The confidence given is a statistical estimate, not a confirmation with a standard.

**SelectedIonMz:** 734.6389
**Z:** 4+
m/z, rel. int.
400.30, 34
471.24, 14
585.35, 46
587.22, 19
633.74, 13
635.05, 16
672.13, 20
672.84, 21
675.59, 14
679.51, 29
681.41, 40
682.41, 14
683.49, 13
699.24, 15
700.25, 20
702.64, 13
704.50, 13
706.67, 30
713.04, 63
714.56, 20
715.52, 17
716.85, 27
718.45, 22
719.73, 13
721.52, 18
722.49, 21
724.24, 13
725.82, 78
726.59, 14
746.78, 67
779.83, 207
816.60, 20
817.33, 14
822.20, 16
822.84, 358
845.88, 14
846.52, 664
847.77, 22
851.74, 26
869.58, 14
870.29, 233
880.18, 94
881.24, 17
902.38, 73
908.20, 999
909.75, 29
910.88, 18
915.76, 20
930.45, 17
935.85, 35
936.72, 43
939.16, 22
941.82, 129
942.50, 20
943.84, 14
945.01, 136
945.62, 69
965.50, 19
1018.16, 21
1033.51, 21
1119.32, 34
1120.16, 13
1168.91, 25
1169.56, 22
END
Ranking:
#1 LTNAAEVTTYIGGEGHNLQEHSVILIR (secure)
Share of listed intensity explained: 69%; Bond coverage: 10 of 26
Ions assigned:
| m/z | ion |
|---|---|
| 851.74 | y15(2+) |
| 880.18 | y16(2+) +G |
| 936.72 | y17(2+) +I |
| 1018.16 | y18(2+) +Y |
| 1119.32 | y20(2+) +TT |
| 1168.91 | y21(2+) +V |
| 779.83 | y21(3+) |
| 846.52 | y23(3+) +AE |
| 870.29 | y24(3+) +A |
| 908.20 | y25(3+) +N |
| 941.82 | y26(3+) +T |
| 400.30 | b4 |
| 681.41 | b7-18 |
| 822.84 | y14(2+) or y22(3+) |
| 682.41 | b7-18 13C |

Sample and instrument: The study covers Bathymodiolus thermophilus and Bathymodiolus azoricus. The sample: material: gill tissue. Proteins were subjected to digestion with trypsin. Expect fragment mass errors of up to 0.5 m/z.